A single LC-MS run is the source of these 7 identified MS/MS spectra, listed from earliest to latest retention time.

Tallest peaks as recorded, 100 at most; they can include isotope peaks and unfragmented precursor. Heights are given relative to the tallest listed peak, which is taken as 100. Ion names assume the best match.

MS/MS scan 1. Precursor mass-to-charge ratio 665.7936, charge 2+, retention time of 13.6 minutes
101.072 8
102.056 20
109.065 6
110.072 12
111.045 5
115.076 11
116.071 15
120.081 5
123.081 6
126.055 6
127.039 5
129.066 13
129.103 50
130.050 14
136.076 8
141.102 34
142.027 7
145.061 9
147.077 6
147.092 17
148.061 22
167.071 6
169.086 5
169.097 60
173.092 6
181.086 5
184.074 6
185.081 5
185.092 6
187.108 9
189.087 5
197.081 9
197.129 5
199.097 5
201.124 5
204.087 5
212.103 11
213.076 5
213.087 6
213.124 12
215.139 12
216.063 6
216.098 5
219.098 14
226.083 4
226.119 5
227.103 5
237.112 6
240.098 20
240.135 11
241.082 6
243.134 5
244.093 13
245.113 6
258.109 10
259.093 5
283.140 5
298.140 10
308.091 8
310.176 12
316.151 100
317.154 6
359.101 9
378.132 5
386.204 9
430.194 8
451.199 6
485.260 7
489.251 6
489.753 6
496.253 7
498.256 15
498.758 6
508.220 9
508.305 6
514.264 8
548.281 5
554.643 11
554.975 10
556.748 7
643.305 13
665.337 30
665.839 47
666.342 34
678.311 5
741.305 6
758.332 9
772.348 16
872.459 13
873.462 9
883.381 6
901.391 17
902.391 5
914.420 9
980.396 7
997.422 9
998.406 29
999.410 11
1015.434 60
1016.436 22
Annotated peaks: y1 148.061; y2 219.098; y3 316.151; y4 430.194; b1 130.050; b2 258.109; b3 386.204; b4 514.264; b5 643.305; b6 772.348; b7 901.391; b7(2+) 451.199; b8 1015.434; b8(2+) 508.220; b9(2+) 556.748; y3-H2O 298.140; b2-H2O 240.098; b2-NH3 241.082; b4-H2O 496.253; b7-H2O 883.381; b8-H2O 997.422; b8-NH3 998.406; a1 102.056; int NPA 283.140; immonium Q 101.072; y3 isotope 317.154; b7 isotope 902.391; b8-NH3 isotope 999.410; b8 isotope 1016.436
Candidate: [Acetyl]-SQKQEEENPAE
How sure: confident
Next best: n/a
Calculated monoisotopic mass: 1329.5685 Da
Intensity explained: 39%
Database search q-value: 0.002

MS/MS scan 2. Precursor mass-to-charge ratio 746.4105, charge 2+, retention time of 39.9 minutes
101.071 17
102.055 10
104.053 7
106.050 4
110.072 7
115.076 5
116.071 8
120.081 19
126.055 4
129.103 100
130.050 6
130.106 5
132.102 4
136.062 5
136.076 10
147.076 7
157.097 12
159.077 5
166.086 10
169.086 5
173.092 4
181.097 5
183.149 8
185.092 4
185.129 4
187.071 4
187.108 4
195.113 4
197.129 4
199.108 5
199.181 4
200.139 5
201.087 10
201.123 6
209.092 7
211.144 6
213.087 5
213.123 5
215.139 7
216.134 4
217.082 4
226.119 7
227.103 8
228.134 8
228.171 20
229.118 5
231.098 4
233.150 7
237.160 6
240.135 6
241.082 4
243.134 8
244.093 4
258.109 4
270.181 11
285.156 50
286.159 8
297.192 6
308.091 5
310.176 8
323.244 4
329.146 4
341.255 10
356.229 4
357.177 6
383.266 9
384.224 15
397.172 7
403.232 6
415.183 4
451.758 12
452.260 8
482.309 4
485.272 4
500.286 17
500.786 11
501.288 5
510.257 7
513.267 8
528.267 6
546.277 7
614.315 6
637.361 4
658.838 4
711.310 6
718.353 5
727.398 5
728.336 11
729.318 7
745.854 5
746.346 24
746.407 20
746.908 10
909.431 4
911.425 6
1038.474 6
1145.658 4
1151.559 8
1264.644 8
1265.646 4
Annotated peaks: y8 909.431; y9 1038.474; y10 1151.559; y11 1264.644; b2 228.171; b3 341.255; b10 1145.658; b11(2+) 637.361; y2-H2O 201.087; y3-H2O 329.146; b2-NH3 211.144; b3-H2O 323.244; precursor(2+) 746.407; immonium Q 101.071; immonium E 102.055; immonium F 120.081; precursor(2+) isotope 746.908; y11 isotope 1265.646
Candidate: VKLIESKEAFQEA
How sure: probable
Next best: n/a
Calculated monoisotopic mass: 1490.7981 Da
Intensity explained: 20%
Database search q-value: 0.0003

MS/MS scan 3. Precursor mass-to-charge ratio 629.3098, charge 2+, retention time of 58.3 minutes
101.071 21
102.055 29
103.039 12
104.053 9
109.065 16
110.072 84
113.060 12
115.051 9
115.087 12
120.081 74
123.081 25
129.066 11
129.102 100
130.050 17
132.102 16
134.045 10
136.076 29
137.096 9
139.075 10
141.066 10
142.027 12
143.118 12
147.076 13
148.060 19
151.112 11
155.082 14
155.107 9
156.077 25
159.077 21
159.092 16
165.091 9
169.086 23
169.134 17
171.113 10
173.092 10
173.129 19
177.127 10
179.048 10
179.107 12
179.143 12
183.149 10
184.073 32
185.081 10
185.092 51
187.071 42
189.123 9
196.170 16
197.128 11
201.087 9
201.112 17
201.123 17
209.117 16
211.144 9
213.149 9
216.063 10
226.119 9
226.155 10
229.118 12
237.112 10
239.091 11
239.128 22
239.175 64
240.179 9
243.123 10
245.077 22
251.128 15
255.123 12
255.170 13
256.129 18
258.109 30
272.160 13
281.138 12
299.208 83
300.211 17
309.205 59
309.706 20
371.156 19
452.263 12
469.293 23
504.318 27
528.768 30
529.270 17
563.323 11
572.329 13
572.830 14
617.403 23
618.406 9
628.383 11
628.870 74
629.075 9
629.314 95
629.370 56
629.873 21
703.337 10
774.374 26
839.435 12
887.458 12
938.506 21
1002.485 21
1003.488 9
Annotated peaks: y1 134.045; y6 703.337; y7 774.374; y8 887.458; y9 1002.485; b2 185.092; b3 256.129; b4 371.156; b8 839.435; b9 938.506; y2-H2O 245.077; immonium Q 101.071; immonium E 102.055; y9 isotope 1003.488
Candidate: [Acetyl]-AAADIARQVGED
How sure: probable
Next best: n/a
Calculated monoisotopic mass: 1256.5997 Da
Intensity explained: 13%
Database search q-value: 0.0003

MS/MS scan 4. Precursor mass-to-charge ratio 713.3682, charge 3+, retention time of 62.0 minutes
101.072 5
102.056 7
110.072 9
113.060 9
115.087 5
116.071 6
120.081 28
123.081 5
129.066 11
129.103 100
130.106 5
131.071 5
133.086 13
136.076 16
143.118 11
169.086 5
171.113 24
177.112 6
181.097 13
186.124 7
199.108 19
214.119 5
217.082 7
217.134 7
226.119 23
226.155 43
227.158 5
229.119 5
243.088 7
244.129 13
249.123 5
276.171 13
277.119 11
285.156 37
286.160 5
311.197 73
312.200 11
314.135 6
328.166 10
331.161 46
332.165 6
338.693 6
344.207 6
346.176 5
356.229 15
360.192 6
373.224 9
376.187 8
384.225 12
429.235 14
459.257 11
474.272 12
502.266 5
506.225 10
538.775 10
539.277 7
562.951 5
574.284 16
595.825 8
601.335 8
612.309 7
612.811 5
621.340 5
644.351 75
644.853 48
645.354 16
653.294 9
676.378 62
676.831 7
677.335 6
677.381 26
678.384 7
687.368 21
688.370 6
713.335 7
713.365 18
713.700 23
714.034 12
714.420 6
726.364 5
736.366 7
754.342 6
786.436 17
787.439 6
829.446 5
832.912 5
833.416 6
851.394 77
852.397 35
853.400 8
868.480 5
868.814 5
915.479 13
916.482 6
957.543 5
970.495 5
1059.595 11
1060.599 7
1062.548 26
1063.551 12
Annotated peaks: y3 331.161; y4 459.257; y5 574.284; y6 687.368; y7 786.436; y8 915.479; y9 1062.548; y10(2+) 595.825; y11(2+) 644.351; y14(2+) 832.912; y16(2+) 970.495; b2 199.108; b3 346.176; b4 474.272; b5 621.340; b6 736.366; b7 851.394; b9(2+) 538.775; b10(2+) 612.309; b11(2+) 676.831; b12(2+) 726.364; y2-NH3 217.082; y3-NH3 314.135; b2-H2O 181.097; b3-H2O 328.166; a2 171.113; precursor(3+) 713.365; int PQ 226.119; int PK 226.155; int EV 229.119; int DK 244.129; int TF 249.123; int FK 276.171; int FE 277.119; int PKF 373.224; int FEV 376.187; int PKFE 502.266; int KFDD 506.225; int PKFEV 601.335; int PKFEVI 714.420; immonium Q 101.072; immonium E 102.056; immonium F 120.081; int PK isotope 227.158; y3 isotope 332.165; b9(2+) isotope 539.277; b10(2+) isotope 612.811; y11(2+) isotope 644.853; y11(2+) 2nd isotope 645.354; b11(2+) isotope 677.335; y6 isotope 688.370; precursor(3+) isotope 713.700; precursor(3+) 2nd isotope 714.034; y7 isotope 787.439; y14(2+) isotope 833.416; b7 isotope 852.397; b7 2nd isotope 853.400; y8 isotope 916.482; y9 isotope 1063.551
Candidate: PTFKFDDPKFEVIDKPQS
How sure: confident
Next best: n/a
Calculated monoisotopic mass: 2137.0732 Da
Intensity explained: 60%
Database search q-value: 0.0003

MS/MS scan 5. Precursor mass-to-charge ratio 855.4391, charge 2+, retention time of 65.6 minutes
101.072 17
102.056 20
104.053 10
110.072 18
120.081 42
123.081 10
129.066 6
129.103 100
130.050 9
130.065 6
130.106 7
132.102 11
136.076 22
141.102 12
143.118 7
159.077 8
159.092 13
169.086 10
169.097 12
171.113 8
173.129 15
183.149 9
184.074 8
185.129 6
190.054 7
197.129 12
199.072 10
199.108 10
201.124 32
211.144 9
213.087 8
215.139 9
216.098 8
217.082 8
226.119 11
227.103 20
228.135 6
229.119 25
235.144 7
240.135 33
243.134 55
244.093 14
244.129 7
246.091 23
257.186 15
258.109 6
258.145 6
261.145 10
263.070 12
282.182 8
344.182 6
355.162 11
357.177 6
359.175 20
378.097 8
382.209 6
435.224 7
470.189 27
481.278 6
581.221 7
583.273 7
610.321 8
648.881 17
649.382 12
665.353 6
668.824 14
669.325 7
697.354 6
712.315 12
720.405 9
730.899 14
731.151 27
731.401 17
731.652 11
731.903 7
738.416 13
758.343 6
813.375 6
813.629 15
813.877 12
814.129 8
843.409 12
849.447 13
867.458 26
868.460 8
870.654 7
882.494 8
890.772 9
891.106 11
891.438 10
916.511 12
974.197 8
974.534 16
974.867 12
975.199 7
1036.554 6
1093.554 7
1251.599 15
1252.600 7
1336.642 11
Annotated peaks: y1 132.102; y2 261.145; y7 843.409; b2 258.145; b7 738.416; b8 867.458; b10 1093.554; b12 1336.642; b12(2+) 668.824; y2-H2O 243.134; b2-H2O 240.135; b7-H2O 720.405; b8-H2O 849.447; a1 102.056; immonium Q 101.072; b12(2+) isotope 669.325; b8 isotope 868.460
Candidate: EKPNGLVEPEQDLEL
How sure: confident
Next best: n/a
Calculated monoisotopic mass: 1708.8519 Da
Intensity explained: 21%
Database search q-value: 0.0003

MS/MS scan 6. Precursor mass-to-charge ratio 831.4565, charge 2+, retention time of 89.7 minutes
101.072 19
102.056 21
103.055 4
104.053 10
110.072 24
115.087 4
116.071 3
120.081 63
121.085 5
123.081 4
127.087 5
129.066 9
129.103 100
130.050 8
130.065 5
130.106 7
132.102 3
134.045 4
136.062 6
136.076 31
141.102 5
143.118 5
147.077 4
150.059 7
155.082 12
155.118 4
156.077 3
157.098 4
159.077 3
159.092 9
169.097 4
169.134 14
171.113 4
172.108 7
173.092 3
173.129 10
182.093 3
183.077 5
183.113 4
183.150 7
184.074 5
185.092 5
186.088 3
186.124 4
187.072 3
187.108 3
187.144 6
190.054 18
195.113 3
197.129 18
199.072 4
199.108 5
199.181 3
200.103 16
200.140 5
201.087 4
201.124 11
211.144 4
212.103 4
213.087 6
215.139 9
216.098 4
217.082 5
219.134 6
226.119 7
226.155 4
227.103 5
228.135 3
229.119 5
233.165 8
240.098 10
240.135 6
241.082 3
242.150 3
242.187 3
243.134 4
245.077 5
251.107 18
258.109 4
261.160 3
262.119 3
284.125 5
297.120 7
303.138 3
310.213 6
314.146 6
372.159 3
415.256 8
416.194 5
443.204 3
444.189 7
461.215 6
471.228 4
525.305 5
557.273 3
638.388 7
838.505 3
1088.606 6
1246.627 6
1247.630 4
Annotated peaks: y1 150.059; y2 251.107; y10 1088.606; b2 200.103; b3 314.146; b4 461.215; b2-H2O 182.093; b2-NH3 183.077; b3-NH3 297.120; b4-H2O 443.204; b4-NH3 444.189; b5-NH3 557.273; a1 101.072; a2 172.108; int GPE 284.125; immonium E 102.056; immonium M 104.053; immonium F 120.081; immonium F isotope 121.085
Candidate: QANFISIKGPELLTM
How sure: probable
Next best: n/a
Calculated monoisotopic mass: 1660.8858 Da
Intensity explained: 27%
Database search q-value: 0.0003

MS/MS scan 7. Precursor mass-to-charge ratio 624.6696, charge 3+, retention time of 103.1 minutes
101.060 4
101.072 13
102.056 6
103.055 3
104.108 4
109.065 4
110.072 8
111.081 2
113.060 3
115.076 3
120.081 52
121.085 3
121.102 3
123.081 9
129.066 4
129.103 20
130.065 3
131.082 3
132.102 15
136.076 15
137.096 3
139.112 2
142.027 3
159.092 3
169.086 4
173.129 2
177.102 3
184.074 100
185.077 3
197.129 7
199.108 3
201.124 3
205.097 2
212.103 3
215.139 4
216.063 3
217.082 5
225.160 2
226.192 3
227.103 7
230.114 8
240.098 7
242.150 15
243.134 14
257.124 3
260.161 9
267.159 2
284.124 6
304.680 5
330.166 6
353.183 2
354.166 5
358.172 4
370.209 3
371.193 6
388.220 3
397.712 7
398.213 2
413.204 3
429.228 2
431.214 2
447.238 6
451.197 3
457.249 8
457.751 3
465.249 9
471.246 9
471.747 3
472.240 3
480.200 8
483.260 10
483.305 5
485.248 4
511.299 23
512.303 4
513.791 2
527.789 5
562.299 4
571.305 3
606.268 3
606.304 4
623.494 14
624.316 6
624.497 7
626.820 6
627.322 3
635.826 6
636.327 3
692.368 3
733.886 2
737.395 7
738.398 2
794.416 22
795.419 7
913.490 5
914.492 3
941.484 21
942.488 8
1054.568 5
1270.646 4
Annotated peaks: y1 132.102; y2 260.161; y3 388.220; b5 511.299; b6(2+) 304.680; b7 737.395; b8 794.416; b8(2+) 397.712; b9 941.484; b9(2+) 471.246; b10 1054.568; b10(2+) 527.789; b11(2+) 571.305; b12 1270.646; b12(2+) 635.826; b13(2+) 692.368; y2-H2O 242.150; y2-NH3 243.134; y3-H2O 370.209; y3-NH3 371.193; y4-NH3 472.240; b11-H2O(2+) 562.299; b12-H2O(2+) 626.820; b14-H2O(2+) 733.886; a5 483.305; a9 913.490; int PEG 284.124; int LSE 330.166; int TQQ 358.172; int SVPE 413.204; int SELT 431.214; immonium Q 101.072; immonium E 102.056; immonium F 120.081; immonium F isotope 121.085; b8(2+) isotope 398.213; b9(2+) isotope 471.747; b5 isotope 512.303; b12-H2O(2+) isotope 627.322; b12(2+) isotope 636.327; b7 isotope 738.398; b8 isotope 795.419; a9 isotope 914.492; b9 isotope 942.488
Candidate: PRASVPEGFLSELTQQL
How sure: confident
Next best: n/a
Calculated monoisotopic mass: 1870.9789 Da
Intensity explained: 48%
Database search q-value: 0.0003

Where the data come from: The specimen is from Mus musculus. Peptidome map of seven metabolically active mouse tissues (liver, muscle, ileum, brain, pancreas, epididymal and subcutaneous fat) from four diabetes-research mouse groups: leptin receptor-deficient db/db versus db/+ on C57BL/KS, and C57BL/6J on low-fat versus high-fat diet, with 12 animals per group. The data were used to train a machine learning model that ranks candidate bioactive peptides, some of which were then tested for function. Sample conditions: material: brain; strain: C57BL/KS; genotype: Lepr db/+; health: lean control; time: age 15 weeks. No protease step here; the peptides were measured undigested. Peptides were fragmented with HCD.